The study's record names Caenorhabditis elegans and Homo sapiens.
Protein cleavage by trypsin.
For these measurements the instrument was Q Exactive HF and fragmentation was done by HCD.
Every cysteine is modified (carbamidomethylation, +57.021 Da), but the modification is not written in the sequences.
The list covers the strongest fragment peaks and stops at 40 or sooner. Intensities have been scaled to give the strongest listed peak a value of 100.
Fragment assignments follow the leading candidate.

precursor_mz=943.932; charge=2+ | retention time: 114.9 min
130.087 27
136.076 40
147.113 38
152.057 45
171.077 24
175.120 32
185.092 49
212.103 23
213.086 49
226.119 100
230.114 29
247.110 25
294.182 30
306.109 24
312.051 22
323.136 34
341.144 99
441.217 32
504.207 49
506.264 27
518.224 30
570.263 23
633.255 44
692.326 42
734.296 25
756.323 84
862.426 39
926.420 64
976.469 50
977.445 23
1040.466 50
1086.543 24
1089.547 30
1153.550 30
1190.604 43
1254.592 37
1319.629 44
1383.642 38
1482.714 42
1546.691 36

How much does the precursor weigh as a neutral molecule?
It comes to 1885.849 Da, via (m/z − 1.00728) × 2.

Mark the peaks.
147.113 is y1, 294.182 is y2, 441.217 is y3, 570.263 is y4, 756.323 is y6, 926.420 is y8, 1040.466 is y9, 1153.550 is y10, 1254.592 is y11, 1383.642 is y12, 692.326 is y12 2+, 1546.691 is y13, 213.086 is b2, 341.144 is b3, 504.207 is b4, 633.255 is b5, 734.296 is b6, 130.087 is y1-NH3, 862.426 is y8-CH4SO, 976.469 is y9-CH4SO, 1190.604 is y11-CH4SO, 1482.714 is y13-CH4SO, 323.136 is b3-H2O, 185.092 is a2, 226.119 is internal PQ, 518.224 is internal PQYE, 136.076 is imm. Y

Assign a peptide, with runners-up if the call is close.
DPQYETLNGLGEEM(+15.99)FK - very strong

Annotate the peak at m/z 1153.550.
m/z 1153.550 is assigned as y10, that is, the last 10 residues (LNGLGEEMFK), charge 1+.